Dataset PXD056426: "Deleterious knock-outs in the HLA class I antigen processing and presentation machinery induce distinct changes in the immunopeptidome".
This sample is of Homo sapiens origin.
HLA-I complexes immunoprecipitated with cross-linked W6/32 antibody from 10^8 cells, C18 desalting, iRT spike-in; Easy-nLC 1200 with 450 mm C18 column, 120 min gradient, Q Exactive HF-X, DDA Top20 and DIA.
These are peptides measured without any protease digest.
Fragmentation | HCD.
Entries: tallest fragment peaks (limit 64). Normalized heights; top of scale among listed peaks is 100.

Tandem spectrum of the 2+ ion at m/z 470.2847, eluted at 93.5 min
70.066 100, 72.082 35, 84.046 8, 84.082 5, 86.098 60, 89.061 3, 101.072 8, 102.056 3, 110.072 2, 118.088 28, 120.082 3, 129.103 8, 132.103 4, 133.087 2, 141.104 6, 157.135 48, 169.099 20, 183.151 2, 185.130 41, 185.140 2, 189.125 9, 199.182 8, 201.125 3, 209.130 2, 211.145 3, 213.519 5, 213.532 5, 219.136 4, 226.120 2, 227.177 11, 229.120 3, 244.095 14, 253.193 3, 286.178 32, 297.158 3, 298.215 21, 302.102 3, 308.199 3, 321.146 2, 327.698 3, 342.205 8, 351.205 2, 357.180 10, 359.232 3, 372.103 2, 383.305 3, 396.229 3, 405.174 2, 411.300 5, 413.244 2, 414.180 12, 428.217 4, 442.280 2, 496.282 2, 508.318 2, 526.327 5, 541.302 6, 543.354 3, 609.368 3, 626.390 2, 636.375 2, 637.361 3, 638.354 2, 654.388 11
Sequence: ALLLDQPAV - 99%
PTMs: none
Error: +11.9 ppm
Matched intensity: 82%
Bonds covered: 7 of 8
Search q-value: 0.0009
Protein match: POLG alternative reading frame (POLGARF, A0A3B3IS91)
Residues: 250-258
Stretches of unproven order: A1-L2
Ion assignments:
70.066 100 [P immonium], 72.082 35 [V immonium], 84.046 8 [Q-NH3 immonium], 84.082 5 [?], 86.098 60 [L/I immonium], 89.061 3 [?], 101.072 8 [Q immonium], 102.056 3 [?], 110.072 2 [?], 118.088 28 [y1], 120.082 3 [?], 129.103 8 [?], 132.103 4 [?], 133.087 2 [?], 141.104 6 [internal PA-CO], 157.135 48 [a2], 169.099 20 [internal PA], 183.151 2 [?], 185.130 41 [b2], 185.140 2 [?], 189.125 9 [y2], 199.182 8 [internal LL-CO], 201.125 3 [internal LD-CO], 209.130 2 [?], 211.145 3 [?], 213.519 5 [?], 213.532 5 [?], 219.136 4 [?], 226.120 2 [internal QP], 227.177 11 [internal LL], 229.120 3 [internal LD], 244.095 14 [internal DQ], 253.193 3 [?], 286.178 32 [y3], 297.158 3 [internal QPA], 298.215 21 [b3], 302.102 3 [?], 308.199 3 [?], 321.146 2 [?], 327.698 3 [?], 342.205 8 [internal LLD], 351.205 2 [?], 357.180 10 [internal LDQ], 359.232 3 [?], 372.103 2 [?], 383.305 3 [a4], 396.229 3 [y4-H2O], 405.174 2 [?], 411.300 5 [b4], 413.244 2 [?], 414.180 12 [?], 428.217 4 [?], 442.280 2 [?], 496.282 2 [?], 508.318 2 [b5-H2O], 526.327 5 [b5], 541.302 6 [?], 543.354 3 [?], 609.368 3 [?], 626.390 2 [a6], 636.375 2 [b6-H2O], 637.361 3 [b6-NH3], 638.354 2 [b6-NH3 isotope], 654.388 11 [b6]